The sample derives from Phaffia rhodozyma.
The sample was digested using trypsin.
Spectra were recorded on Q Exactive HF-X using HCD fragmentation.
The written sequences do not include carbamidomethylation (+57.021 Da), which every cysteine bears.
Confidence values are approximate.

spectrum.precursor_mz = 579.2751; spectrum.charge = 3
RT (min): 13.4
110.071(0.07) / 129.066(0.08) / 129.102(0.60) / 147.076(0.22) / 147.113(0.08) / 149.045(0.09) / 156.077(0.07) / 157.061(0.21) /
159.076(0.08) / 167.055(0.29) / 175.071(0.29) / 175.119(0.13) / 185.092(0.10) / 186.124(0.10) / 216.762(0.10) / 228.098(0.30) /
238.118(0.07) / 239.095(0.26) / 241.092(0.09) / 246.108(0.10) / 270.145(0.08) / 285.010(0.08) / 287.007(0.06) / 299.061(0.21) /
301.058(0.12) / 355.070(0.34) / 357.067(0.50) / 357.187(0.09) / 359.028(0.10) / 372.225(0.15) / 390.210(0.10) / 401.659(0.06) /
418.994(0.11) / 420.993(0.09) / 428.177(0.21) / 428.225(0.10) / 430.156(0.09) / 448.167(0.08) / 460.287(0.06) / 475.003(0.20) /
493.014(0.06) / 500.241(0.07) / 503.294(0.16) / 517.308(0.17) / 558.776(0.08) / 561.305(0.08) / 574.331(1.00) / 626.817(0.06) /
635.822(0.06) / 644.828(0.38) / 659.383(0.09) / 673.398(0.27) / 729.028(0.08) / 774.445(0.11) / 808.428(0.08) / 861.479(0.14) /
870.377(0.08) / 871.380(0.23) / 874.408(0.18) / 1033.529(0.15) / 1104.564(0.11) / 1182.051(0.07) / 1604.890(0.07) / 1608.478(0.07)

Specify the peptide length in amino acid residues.
18 residues.

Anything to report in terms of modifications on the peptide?
Yes. Modification list: a diglycine remnant of ubiquitin on K16.

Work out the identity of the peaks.
129.102 = y1-H2O | 147.076 = a2 | 147.113 = y1 | 157.061 = b2-H2O | 175.071 = b2 | 228.098 = b3-H2O | 246.108 = b3 | 357.187 = int GGK(gg) | 428.177 = int PSAGD | 428.225 = int GGK(gg)A | 430.156 = b5-H2O | 448.167 = b5 | 460.287 = y3 | 517.308 = y4 | 574.331 = y5 | 635.822 = y13-H2O(2+) | 644.828 = y13(2+) | 673.398 = y6 | 774.445 = y7 | 861.479 = y8 | 1033.529 = y10 | 1104.564 = y11

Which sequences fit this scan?
SSASDPSAGDSTVGGK(gg)AK
Chance of being right: 0.99

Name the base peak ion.
The peak at m/z 574.331 comes from y5, that is, the last 5 residues (GGKAK), charge 1+.

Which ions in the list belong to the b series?
b2, b3 and b5.

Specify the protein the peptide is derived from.
Exocyst subunit-Sec10p (A0A0F7SQH7), residues 392 to 409.